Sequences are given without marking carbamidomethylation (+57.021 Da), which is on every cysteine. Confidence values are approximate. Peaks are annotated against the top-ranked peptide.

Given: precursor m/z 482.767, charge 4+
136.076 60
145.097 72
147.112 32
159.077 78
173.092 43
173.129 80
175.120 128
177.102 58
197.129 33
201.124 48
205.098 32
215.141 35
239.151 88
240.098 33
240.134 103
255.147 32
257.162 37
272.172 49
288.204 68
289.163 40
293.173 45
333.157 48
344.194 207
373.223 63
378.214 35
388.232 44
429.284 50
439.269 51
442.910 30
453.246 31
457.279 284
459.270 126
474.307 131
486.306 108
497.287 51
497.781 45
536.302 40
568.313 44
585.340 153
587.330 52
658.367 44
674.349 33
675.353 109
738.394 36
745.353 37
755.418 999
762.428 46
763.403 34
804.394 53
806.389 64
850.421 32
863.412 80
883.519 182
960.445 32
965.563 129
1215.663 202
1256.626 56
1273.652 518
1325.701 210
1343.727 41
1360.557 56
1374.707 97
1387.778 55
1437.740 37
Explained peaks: 175.12 -> y1+ | 289.16 -> y2+ | 388.23 -> y3+ | 459.27 -> y4+ | 587.33 -> y5+ | 658.37 -> y6+ | 755.42 -> y7+ | 378.21 -> y7++ | 883.52 -> y8+ | 1215.66 -> y11+ | 1343.73 -> y12+ | 344.19 -> b4+ | 457.28 -> b5+ | 585.34 -> b6+ | 293.17 -> b6++ | 738.39 -> y7-NH3+ | 497.78 -> y9-NH3++ | 255.15 -> b3-H2O+ | 439.27 -> b5-H2O+ | 568.31 -> b6-NH3+ | 429.28 -> a5+ | 159.08 -> int(SA) | 177.10 -> int(GF-CO) | 205.10 -> int(GF) | 257.16 -> int(QK) | 333.16 -> int(QGF)
Candidate sequences:
- KGSALQQGFQKPAQAVNR	99%
PTMs: none
Molecular formula: C83H138N28O25
Explained intensity: 52%
Cleavages seen: 12 of 17
Neutral mass: 1927.039 Da

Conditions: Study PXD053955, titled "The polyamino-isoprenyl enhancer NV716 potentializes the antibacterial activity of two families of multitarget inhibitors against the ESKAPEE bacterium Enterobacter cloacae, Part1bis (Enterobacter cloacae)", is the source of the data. Species of origin: Enterobacter cloacae. Experimental condition: strain: ATCC 23355; material: cell lysate; extract: streptavidin enrichment of click-labelled proteins. Protein cleavage by trypsin. Mass spectrometer: Q Exactive Plus. Peaks come from MaxQuant's processed lists, in which most multiply charged fragments are given as 1+.